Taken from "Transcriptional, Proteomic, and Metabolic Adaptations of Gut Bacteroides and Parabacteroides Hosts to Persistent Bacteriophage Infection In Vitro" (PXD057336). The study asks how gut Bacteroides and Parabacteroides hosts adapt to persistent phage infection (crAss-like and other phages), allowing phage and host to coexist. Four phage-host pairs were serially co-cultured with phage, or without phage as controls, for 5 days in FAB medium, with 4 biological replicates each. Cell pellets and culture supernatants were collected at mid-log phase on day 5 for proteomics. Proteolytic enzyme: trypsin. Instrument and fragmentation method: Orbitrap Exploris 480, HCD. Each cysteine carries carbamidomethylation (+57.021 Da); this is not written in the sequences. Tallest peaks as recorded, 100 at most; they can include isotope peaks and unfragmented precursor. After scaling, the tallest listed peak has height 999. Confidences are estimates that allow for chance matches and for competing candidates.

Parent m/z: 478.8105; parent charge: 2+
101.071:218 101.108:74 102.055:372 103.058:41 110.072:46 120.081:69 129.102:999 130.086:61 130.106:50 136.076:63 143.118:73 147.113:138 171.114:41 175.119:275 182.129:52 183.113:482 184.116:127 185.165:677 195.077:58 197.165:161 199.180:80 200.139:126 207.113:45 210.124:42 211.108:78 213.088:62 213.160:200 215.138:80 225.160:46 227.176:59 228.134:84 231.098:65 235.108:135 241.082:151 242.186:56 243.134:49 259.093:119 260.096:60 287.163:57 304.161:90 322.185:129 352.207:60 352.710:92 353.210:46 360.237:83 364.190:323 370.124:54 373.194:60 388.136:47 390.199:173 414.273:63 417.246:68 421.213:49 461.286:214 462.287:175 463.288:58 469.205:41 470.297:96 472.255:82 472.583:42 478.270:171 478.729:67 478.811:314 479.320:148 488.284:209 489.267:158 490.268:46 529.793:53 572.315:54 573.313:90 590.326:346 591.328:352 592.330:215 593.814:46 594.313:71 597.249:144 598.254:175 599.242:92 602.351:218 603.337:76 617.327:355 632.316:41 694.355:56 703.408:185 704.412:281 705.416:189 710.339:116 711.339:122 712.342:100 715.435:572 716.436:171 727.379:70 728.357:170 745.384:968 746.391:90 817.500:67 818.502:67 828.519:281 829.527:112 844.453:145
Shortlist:
* KIIIVGADK [45%]
* KIILVGADK [45%]
Mass alone cannot separate the I and L versions.
Neutral mass: 955.606 Da
Ion assignments, assuming the first:
101.11: a1
129.10: y1-H2O
130.09: y1-NH3
130.11: y1-H2O isotope
147.11: y1
225.16: b2-NH3
242.19: b2
390.20: y4
470.30: precursor-NH3 2+
478.81: precursor 2+
489.27: y5
490.27: y5 isotope
602.35: y6
715.44: y7
716.44: y7 isotope
828.52: y8
829.53: y8 isotope
Likely co-fragmented peptide: LVQEALER/2 at m/z 479.27, with y1 175.12, b2 213.16, y2 304.16, y3 417.25, y4 488.28, y5 617.33, y6 745.38, y7 844.45